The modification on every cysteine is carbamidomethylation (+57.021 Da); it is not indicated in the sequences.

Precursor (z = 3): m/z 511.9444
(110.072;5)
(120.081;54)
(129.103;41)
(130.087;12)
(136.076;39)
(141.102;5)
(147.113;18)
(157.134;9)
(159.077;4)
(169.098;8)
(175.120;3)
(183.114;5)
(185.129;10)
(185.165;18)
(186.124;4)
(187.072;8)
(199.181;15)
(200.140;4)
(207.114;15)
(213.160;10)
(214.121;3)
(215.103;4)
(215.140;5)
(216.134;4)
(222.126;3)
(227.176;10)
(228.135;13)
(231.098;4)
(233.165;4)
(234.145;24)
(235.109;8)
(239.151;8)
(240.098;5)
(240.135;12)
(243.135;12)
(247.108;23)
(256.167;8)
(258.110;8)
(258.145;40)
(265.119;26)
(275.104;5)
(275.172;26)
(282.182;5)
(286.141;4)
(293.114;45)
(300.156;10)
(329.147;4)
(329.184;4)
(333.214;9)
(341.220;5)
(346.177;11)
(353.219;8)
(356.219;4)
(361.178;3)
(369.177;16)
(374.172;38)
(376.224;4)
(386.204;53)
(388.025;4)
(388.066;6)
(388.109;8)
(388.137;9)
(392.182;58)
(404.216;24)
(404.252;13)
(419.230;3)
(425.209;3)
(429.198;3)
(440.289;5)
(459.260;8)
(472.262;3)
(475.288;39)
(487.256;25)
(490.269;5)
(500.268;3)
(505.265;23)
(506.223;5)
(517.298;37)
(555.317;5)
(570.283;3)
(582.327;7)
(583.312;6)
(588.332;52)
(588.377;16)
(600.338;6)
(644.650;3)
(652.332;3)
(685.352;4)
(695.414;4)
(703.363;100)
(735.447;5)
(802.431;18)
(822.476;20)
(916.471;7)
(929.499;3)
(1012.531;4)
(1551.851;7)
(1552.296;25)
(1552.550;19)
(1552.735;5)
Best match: EYVILNVDALEQK
Certainty: firm, 99%
Runners-up: none found
PTMs: none; Molecular formula: C69H112N16O23; Theoretical neutral mass: 1532.8086 Da; Error: +1.8 ppm; Backbone bonds with an ion: 11 of 12; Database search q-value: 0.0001; Precursor neutral mass: 1532.811 Da; Residues whose order the peaks leave open: E1-Y2
Matched peaks: {"y6": 703.363, "b3": 392.182, "y3-H2O": 386.204, "y5": 588.332, "b2": 293.114, "y1-H2O": 129.103, "y2-NH3": 258.145, "Imm-Y": 136.076, "b3-H2O": 374.172, "y4": 517.298, "a2": 265.119, "y2": 275.172, "b4-H2O": 487.256, "y3": 404.216, "b4": 505.265, "y1": 147.113, "int. VI-CO": 185.165, "y7": 802.431, "int. IL-CO": 199.181, "int. LN": 228.135, "int. LE": 243.135, "y1-NH3": 130.087, "int. DAL": 300.156, "int. IL": 227.176, "int. AL": 185.129, "int. VI": 213.160, "int. AL-CO": 157.134, "int. EQ": 258.110, "int. DA": 187.072, "y8": 916.471, "b5-H2O": 600.338, "int. EQ-H2O": 240.098, "b2-H2O": 275.104, "int. ILN": 341.220, "int. LE-CO": 215.140, "int. VILN": 440.289, "int. DA-CO": 159.077, "int. LN-CO": 200.140, "y9-NH3": 1012.531, "int. YVI": 376.224, "y6-H2O": 685.352, "int. NV-CO": 186.124, "int. VD": 215.103, "int. VDA": 286.141, "int. NVD": 329.147, "int. NV": 214.121, "int. DALE": 429.198, "y4-NH3": 500.268}
Apparently also in the isolation window: QKTELLSFIAAVSK, 3+, precursor 512.30. Ions: y2 234.145, y3 333.214, y4 404.252, y5 475.288, y8 822.476

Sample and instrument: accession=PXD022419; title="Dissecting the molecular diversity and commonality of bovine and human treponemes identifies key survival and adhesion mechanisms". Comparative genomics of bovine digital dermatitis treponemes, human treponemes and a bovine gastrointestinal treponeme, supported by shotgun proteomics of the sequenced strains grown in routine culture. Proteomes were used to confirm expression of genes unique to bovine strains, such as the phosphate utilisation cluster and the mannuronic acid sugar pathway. Sample conditions: organism: Treponema phagedenis; material: cell pellet. The sample was digested using trypsin. Recorded on Q Exactive.